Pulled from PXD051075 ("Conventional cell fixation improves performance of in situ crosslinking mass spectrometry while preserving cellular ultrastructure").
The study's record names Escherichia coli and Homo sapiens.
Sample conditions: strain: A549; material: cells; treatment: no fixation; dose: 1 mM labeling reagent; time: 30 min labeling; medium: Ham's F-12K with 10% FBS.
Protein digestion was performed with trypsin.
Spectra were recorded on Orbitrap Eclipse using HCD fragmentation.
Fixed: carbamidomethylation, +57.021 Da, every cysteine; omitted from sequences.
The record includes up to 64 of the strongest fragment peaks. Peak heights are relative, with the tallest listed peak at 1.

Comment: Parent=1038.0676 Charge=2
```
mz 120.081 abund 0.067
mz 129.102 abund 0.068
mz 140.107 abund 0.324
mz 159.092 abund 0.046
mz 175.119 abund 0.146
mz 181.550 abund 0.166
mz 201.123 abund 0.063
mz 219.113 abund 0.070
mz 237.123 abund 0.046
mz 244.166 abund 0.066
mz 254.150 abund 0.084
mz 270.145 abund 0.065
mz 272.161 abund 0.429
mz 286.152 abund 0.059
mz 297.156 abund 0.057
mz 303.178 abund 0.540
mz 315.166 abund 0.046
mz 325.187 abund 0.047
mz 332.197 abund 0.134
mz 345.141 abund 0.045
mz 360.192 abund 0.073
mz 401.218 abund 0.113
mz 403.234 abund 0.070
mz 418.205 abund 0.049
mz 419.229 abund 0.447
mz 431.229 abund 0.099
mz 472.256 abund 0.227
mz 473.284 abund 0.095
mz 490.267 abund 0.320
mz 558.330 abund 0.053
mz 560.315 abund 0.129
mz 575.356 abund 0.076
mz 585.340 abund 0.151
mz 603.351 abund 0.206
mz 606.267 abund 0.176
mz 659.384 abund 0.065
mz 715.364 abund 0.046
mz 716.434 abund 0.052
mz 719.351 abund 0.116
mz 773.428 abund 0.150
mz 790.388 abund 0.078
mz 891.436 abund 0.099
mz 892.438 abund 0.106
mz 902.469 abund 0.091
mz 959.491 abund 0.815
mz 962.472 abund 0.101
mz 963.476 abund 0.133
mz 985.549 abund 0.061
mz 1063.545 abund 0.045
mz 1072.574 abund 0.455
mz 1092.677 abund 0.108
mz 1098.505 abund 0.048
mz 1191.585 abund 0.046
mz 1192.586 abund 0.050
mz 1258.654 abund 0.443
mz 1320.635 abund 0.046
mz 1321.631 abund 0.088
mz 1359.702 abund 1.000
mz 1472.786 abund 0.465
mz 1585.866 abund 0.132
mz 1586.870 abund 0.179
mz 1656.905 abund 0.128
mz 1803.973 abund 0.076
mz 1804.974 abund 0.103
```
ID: SK[+56.0262]FALITWIGENVSGLQR
Conf.: 90%
Modifications: propionylation on K2; Error: -0.2 ppm; Matched intensity: 76%; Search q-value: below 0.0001; Protein match: Coactosin-like protein (COTL1, Q14019); Protein positions: 74-91; Species: Homo sapiens; Measured neutral mass: 2074.121 Da
Peak annotations:
* 120.081 = Imm-F
* 159.092 = Imm-W
* 175.119 = y1
* 219.113 = int FA
* 244.166 = a2
* 254.150 = b2-H2O
* 272.161 = b2
* 286.152 = y2-NH3
* 303.178 = y2
* 332.197 = int K[+56.0262]F
* 401.218 = b3-H2O
* 403.234 = int K[+56.0262]FA
* 419.229 = b3
* 472.256 = b4-H2O
* 473.284 = y4
* 490.267 = b4
* 560.315 = y5
* 575.356 = a5
* 585.340 = b5-H2O
* 603.351 = b5
* 659.384 = y6
* 716.434 = b6
* 773.428 = y7
* 902.469 = y8
* 959.491 = y9
* 985.549 = b8-H2O
* 1072.574 = y10
* 1258.654 = y11
* 1359.702 = y12
* 1472.786 = y13
* 1585.866 = y14
* 1586.870 = y14 isotope
* 1656.905 = y15
* 1803.973 = y16
* 1804.974 = y16 isotope